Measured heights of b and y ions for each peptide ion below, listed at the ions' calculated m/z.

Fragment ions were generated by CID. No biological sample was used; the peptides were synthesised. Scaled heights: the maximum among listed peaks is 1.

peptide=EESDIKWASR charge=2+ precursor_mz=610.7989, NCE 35
[
mz[262.15]=0.13 [y2]
mz[333.19]=0.40 [y3]
mz[380.73]=0.47 [y6++]
mz[438.24]=0.13 [y7++]
mz[444.71]=0.13 [b7++]
mz[461.15]=0.07 [b4]
mz[481.76]=0.93 [y8++]
mz[519.27]=1.00 [y4]
mz[546.28]=0.53 [y9++]
mz[574.24]=0.27 [b5]
mz[647.36]=0.67 [y5]
mz[760.45]=0.47 [y6]
mz[962.51]=0.20 [y8]
]

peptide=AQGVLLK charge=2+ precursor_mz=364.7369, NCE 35
[
mz[147.11]=0.04 [y1]
mz[200.10]=0.37 [b2]
mz[257.12]=0.03 [b3]
mz[260.20]=0.05 [y2]
mz[329.22]=0.11 [y6++]
mz[356.19]=0.68 [b4]
mz[373.28]=0.06 [y3]
mz[469.28]=0.02 [b5]
mz[472.35]=0.04 [y4]
mz[529.37]=1.00 [y5]
mz[582.36]=0.03 [b6]
]

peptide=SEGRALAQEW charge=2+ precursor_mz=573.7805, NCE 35
[
mz[205.10]=0.31 [y1]
mz[217.08]=0.06 [b2]
mz[334.14]=0.25 [y2]
mz[343.19]=0.01 [b7++]
mz[407.21]=0.05 [b8++]
mz[430.20]=0.09 [b4]
mz[462.20]=0.36 [y3]
mz[465.74]=0.06 [y8++]
mz[471.74]=0.69 [b9++]
mz[501.24]=0.10 [b5]
mz[533.24]=0.41 [y4]
mz[614.33]=0.75 [b6]
mz[646.32]=0.08 [y5]
mz[685.36]=0.57 [b7]
mz[717.36]=0.07 [y6]
mz[813.42]=0.94 [b8]
mz[930.48]=0.18 [y8]
mz[942.46]=1.00 [b9]
]

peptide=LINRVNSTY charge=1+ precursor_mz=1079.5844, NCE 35
[
mz[341.22]=0.12 [b3]
mz[497.32]=0.71 [b4]
mz[596.39]=0.29 [b5]
mz[710.43]=0.50 [b6]
mz[739.37]=0.38 [y6]
mz[797.46]=0.38 [b7]
mz[853.42]=0.46 [y7]
mz[898.51]=1.00 [b8]
mz[966.50]=0.08 [y8]
]

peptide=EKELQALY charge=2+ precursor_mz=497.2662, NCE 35
[
mz[182.08]=1.00 [y1]
mz[258.14]=0.03 [b2]
mz[295.17]=0.22 [y2]
mz[366.20]=0.33 [y3]
mz[387.19]=0.03 [b3]
mz[406.73]=0.23 [b7++]
mz[432.74]=0.01 [y7++]
mz[607.34]=0.04 [y5]
mz[628.33]=0.14 [b5]
mz[699.37]=0.10 [b6]
mz[736.39]=0.10 [y6]
mz[812.45]=0.61 [b7]
]

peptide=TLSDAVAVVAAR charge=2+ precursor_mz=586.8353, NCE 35
[
mz[175.12]=0.05 [y1]
mz[215.14]=0.25 [b2]
mz[246.16]=0.22 [y2]
mz[302.17]=0.05 [b3]
mz[317.19]=0.35 [y3]
mz[343.22]=0.12 [y7++]
mz[416.26]=0.51 [y4]
mz[417.20]=0.14 [b4]
mz[479.77]=0.17 [y10++]
mz[488.24]=0.18 [b5]
mz[515.33]=0.49 [y5]
mz[536.31]=0.06 [y11++]
mz[587.30]=0.02 [b6]
mz[658.34]=0.26 [b7]
mz[685.44]=0.37 [y7]
mz[756.47]=0.15 [y8]
mz[757.41]=0.35 [b8]
mz[856.48]=0.26 [b9]
mz[871.50]=0.14 [y9]
mz[927.51]=0.25 [b10]
mz[958.53]=1.00 [y10]
mz[998.55]=0.08 [b11]
]

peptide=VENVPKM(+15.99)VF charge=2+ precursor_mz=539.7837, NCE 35
[
mz[166.09]=0.14 [y1]
mz[229.12]=0.13 [b2]
mz[265.15]=0.07 [y2]
mz[343.16]=0.20 [b3]
mz[407.71]=0.11 [b7++]
mz[412.19]=0.02 [y3]
mz[425.73]=0.06 [y7++]
mz[442.23]=0.52 [b4]
mz[457.24]=0.33 [b8++]
mz[490.25]=0.02 [y8++]
mz[637.34]=1.00 [y5]
mz[667.38]=0.04 [b6]
mz[736.41]=0.08 [y6]
mz[814.41]=0.22 [b7]
mz[850.45]=0.29 [y7]
mz[913.48]=0.54 [b8]
]

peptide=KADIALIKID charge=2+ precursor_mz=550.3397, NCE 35
[
mz[200.14]=0.03 [b2]
mz[247.13]=0.17 [y2]
mz[301.20]=0.01 [y5++]
mz[315.17]=0.12 [b3]
mz[375.22]=0.28 [y3]
mz[427.28]=0.06 [b8++]
mz[428.25]=0.12 [b4]
mz[450.77]=0.05 [y8++]
mz[483.82]=1.00 [b9++]
mz[486.29]=0.04 [y9++]
mz[488.31]=0.18 [y4]
mz[499.29]=0.10 [b5]
mz[601.39]=0.11 [y5]
mz[612.37]=0.26 [b6]
mz[672.43]=0.21 [y6]
mz[725.46]=0.80 [b7]
mz[785.51]=0.17 [y7]
mz[853.55]=0.58 [b8]
mz[900.54]=0.16 [y8]
mz[971.58]=0.19 [y9]
]

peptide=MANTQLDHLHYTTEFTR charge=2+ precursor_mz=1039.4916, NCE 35
[
mz[418.18]=0.09 [b4]
mz[423.24]=0.02 [y3]
mz[546.23]=0.10 [b5]
mz[552.28]=0.03 [y4]
mz[581.28]=0.03 [b10++]
mz[653.33]=0.10 [y5]
mz[659.32]=0.07 [b6]
mz[662.81]=0.05 [b11++]
mz[754.37]=0.41 [y6]
mz[766.88]=0.08 [y12++]
mz[774.35]=0.11 [b7]
mz[828.38]=0.03 [b14++]
mz[830.91]=0.09 [y13++]
mz[881.43]=0.11 [y14++]
mz[911.40]=0.27 [b8]
mz[917.44]=0.66 [y7]
mz[938.45]=0.28 [y15++]
mz[952.44]=0.01 [b16++]
mz[973.97]=0.16 [y16++]
mz[1024.49]=0.53 [b9]
mz[1054.50]=1.00 [y8]
mz[1161.55]=0.21 [b10]
mz[1167.58]=0.36 [y9]
mz[1304.64]=0.92 [y10]
mz[1324.61]=0.18 [b11]
mz[1419.67]=0.45 [y11]
mz[1425.66]=0.07 [b12]
mz[1532.75]=0.21 [y12]
mz[1655.75]=0.13 [b14]
mz[1660.81]=0.08 [y13]
mz[1903.86]=0.04 [b16]
]

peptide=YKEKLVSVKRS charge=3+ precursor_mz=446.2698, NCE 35
[
mz[146.59]=0.01 [b2++]
mz[195.63]=0.01 [y3++]
mz[245.16]=0.06 [y4++]
mz[262.15]=0.05 [y2]
mz[275.16]=0.07 [b4++]
mz[288.68]=0.23 [y5++]
mz[292.17]=0.19 [b2]
mz[331.70]=0.05 [b5++]
mz[338.21]=0.15 [y6++]
mz[381.23]=0.25 [b6++]
mz[390.25]=0.32 [y3]
mz[394.75]=0.13 [y7++]
mz[421.21]=0.18 [b3]
mz[424.75]=0.19 [b7++]
mz[458.80]=0.17 [y8++]
mz[474.28]=0.04 [b8++]
mz[489.31]=0.23 [y4]
mz[523.32]=1.00 [y9++]
mz[538.33]=0.06 [b9++]
mz[549.30]=0.08 [b4]
mz[576.35]=0.82 [y5]
mz[587.37]=0.44 [y10++]
mz[616.38]=0.11 [b10++]
mz[662.39]=0.07 [b5]
mz[675.41]=0.20 [y6]
mz[761.46]=0.06 [b6]
mz[788.50]=0.14 [y7]
mz[848.49]=0.02 [b7]
]

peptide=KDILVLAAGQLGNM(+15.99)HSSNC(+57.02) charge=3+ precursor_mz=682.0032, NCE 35
[
mz[244.13]=0.01 [b2]
mz[293.09]=0.07 [y2]
mz[341.73]=0.04 [b6++]
mz[357.21]=0.03 [b3]
mz[377.25]=0.04 [b7++]
mz[380.12]=0.03 [y3]
mz[412.77]=0.05 [b8++]
mz[433.15]=0.04 [y7++]
mz[441.28]=0.11 [b9++]
mz[461.66]=0.08 [y8++]
mz[467.16]=0.04 [y4]
mz[470.30]=0.08 [b4]
mz[505.31]=0.20 [b10++]
mz[518.20]=0.10 [y9++]
mz[561.85]=0.37 [b11++]
mz[569.37]=0.29 [b5]
mz[582.23]=0.07 [y10++]
mz[590.36]=0.07 [b12++]
mz[604.21]=0.08 [y5]
mz[610.74]=0.09 [y11++]
mz[646.26]=0.31 [y12++]
mz[647.38]=0.18 [b13++]
mz[720.90]=0.06 [b14++]
mz[738.32]=0.30 [y14++]
mz[751.25]=0.07 [y6]
mz[753.49]=0.19 [b7]
mz[787.86]=0.03 [y15++]
mz[789.43]=0.13 [b15++]
mz[824.52]=0.17 [b8]
mz[832.94]=0.07 [b16++]
mz[844.40]=0.06 [y16++]
mz[865.29]=0.12 [y7]
mz[876.46]=0.45 [b17++]
mz[881.55]=0.06 [b9]
mz[900.94]=0.03 [y17++]
mz[922.31]=0.47 [y8]
mz[933.48]=1.00 [b18++]
mz[958.45]=0.13 [y18++]
mz[1009.60]=0.21 [b10]
mz[1035.40]=0.09 [y9]
mz[1122.69]=0.12 [b11]
mz[1179.71]=0.02 [b12]
]

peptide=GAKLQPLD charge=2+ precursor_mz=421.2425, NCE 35
[
mz[129.07]=0.03 [b2]
mz[134.04]=0.05 [y1]
mz[247.13]=0.02 [y2]
mz[257.16]=0.03 [b3]
mz[298.18]=0.14 [b6++]
mz[344.18]=0.97 [y3]
mz[354.72]=1.00 [b7++]
mz[357.21]=0.02 [y6++]
mz[370.24]=0.09 [b4]
mz[472.24]=0.07 [y4]
mz[498.30]=0.99 [b5]
mz[585.32]=0.05 [y5]
mz[595.36]=0.03 [b6]
mz[708.44]=0.20 [b7]
mz[713.42]=0.06 [y6]
]

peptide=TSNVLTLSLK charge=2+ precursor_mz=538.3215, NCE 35
[
mz[189.09]=0.05 [b2]
mz[260.20]=0.02 [y2]
mz[303.13]=0.14 [b3]
mz[347.23]=0.11 [y3]
mz[402.20]=0.27 [b4]
mz[444.28]=0.04 [y8++]
mz[460.31]=0.08 [y4]
mz[487.80]=0.04 [y9++]
mz[515.28]=0.09 [b5]
mz[561.36]=0.34 [y5]
mz[616.33]=0.04 [b6]
mz[674.44]=1.00 [y6]
mz[729.41]=0.02 [b7]
mz[773.51]=0.44 [y7]
mz[816.45]=0.01 [b8]
mz[887.56]=0.36 [y8]
mz[929.53]=0.01 [b9]
mz[974.59]=0.03 [y9]
]